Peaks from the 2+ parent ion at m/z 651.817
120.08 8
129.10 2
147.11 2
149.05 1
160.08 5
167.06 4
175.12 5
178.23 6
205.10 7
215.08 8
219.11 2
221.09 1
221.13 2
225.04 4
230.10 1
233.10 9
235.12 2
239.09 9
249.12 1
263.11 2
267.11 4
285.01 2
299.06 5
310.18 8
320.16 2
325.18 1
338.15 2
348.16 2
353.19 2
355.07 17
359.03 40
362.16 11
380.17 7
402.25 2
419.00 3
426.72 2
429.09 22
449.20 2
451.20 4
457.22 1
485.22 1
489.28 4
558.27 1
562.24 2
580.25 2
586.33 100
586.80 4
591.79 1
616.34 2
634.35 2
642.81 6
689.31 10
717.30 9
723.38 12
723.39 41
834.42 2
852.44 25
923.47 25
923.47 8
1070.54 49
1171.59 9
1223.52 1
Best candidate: MTFAEHPSGGLR [confident]
Modifications: none; Formula: C56H87N17O17S; Calculated mass: 1301.6187 Da; Explained intensity: 67%; Bond coverage: 9 of 11; Source protein: cyclin-dependent kinase (LOC113504602, A0A7E5WR15); Protein positions: 792-803
Peak annotations:
175.12 y1
402.25 y4
489.28 y5
586.33 y6
723.39 y7
852.44 y8
426.72 y8++
923.47 y9
1070.54 y10
1171.59 y11
233.10 b2
380.17 b3
451.20 b4
580.25 b5
717.30 b6
353.19 y7-H2O++
834.42 y8-H2O
215.08 b2-H2O
562.24 b5-H2O
205.10 a2
689.31 a6
642.81 p-H2O++
219.11 internal FA
221.13 internal TF-CO
235.12 internal HP
249.12 internal TF
267.11 internal EH
320.16 internal TFA
338.15 internal AEH
348.16 internal FAE
449.20 internal TFAE
485.22 internal FAEH
120.08 imm. F

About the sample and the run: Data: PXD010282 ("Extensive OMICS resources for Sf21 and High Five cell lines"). The study's record names Spodoptera frugiperda and Trichoplusia ni. Sample conditions: strain: High Five; material: cells; extract: tryptic peptides, high pH reversed-phase prefractionated; method: MaxQuant Andromeda peak list, HCD FTMS. Digested with trypsin. Peaks come from MaxQuant's processed lists, in which most multiply charged fragments are given as 1+.